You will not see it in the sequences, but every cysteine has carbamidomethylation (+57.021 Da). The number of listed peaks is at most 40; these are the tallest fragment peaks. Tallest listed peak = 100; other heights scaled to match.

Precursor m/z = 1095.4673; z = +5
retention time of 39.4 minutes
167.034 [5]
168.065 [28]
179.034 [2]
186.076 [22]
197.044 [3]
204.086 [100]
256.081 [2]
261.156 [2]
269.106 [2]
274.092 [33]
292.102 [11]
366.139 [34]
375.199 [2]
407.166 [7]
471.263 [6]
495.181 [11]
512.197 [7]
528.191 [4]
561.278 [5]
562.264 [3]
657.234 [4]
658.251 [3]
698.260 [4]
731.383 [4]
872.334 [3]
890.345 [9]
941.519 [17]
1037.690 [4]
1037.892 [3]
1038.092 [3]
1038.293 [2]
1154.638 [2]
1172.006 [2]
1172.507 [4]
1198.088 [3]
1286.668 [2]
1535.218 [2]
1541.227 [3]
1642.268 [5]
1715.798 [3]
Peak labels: -
Top candidate: none found
Precursor neutral mass: 5472.300 Da

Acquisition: The protease here was trypsin. The method of fragmentation was HCD.